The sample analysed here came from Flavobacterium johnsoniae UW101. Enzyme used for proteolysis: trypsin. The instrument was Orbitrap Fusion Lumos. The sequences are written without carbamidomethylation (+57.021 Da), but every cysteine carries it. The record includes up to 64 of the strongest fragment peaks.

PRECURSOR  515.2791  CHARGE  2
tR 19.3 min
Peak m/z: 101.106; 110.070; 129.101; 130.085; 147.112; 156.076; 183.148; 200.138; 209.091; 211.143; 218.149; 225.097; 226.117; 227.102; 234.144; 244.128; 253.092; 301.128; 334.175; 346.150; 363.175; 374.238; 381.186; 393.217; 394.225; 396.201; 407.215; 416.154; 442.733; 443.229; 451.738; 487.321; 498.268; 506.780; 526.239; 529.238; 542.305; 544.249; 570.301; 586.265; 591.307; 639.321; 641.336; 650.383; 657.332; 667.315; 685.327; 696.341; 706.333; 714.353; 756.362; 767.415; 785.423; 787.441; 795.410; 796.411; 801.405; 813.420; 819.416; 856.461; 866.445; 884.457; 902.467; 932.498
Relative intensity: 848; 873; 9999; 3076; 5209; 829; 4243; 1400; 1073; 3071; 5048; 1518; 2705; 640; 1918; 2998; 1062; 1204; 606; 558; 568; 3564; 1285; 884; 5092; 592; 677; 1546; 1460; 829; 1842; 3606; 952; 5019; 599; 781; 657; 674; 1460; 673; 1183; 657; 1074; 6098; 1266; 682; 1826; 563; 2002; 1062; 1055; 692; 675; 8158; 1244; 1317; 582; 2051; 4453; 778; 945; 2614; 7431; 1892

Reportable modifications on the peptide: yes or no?
None.

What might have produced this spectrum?
PLIDNKDSK, 0.99

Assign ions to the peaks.
101.106: Imm-K | 129.101: y1-H2O | 130.085: y1-NH3 | 147.112: y1 | 183.148: a2 | 211.143: b2 | 234.144: y2 | 591.307: y5 | 706.333: y6 | 796.411: b7 | 801.405: y7-H2O | 819.416: y7 | 932.498: y8

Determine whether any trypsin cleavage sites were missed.
Yes: after K6 (1 in all).

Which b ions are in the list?
b2 and b7.